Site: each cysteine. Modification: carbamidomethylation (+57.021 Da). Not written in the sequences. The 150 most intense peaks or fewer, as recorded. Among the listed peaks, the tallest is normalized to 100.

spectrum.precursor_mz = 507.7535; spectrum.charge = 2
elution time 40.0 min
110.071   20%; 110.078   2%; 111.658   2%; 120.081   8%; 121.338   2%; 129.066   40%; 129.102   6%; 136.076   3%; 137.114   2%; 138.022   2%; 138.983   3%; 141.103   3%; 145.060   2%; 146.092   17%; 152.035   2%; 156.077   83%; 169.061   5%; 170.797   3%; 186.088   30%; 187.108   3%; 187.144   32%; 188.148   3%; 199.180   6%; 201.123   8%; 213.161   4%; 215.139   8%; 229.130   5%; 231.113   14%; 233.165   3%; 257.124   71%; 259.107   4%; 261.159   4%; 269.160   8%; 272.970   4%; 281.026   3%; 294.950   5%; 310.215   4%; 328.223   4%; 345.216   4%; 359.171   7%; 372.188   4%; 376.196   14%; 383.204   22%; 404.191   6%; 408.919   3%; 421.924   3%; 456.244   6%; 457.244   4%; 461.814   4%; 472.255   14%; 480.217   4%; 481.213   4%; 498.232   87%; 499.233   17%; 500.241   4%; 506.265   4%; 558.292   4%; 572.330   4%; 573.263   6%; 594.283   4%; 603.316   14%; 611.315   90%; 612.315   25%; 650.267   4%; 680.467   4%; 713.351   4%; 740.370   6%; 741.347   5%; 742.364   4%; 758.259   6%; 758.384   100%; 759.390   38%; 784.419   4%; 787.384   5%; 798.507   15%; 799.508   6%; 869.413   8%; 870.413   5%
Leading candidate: AGQFLDNLH
ID confidence: very high
Molecular formula: C45H67N13O14
Error: -0.6 ppm
Organism: Homo sapiens
Matched peaks: y1 at 156.077 | y2 at 269.160 | y3 at 383.204 | y4 at 498.232 | y5 at 611.315 | y6 at 758.384 | b2 at 129.066 | b3 at 257.124 | b4 at 404.191 | y4-H2O at 480.217 | y5-NH3 at 594.283 | y6-H2O at 740.370 | y7-NH3 at 869.413 | a3 at 229.130 | a4 at 376.196 | int. GQ at 186.088 | int. FL-CO at 233.165 | int. FL at 261.159 | int. LDNL at 456.244 | immonium H at 110.071 | immonium F at 120.081 | int. LDNL isotope at 457.244 | y4 isotope at 499.233 | y4 2nd isotope at 500.241 | y5 isotope at 612.315 | y6 isotope at 759.390 | y7-NH3 isotope at 870.413

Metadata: Species: Homo sapiens. Spectra were acquired by HCD fragmentation.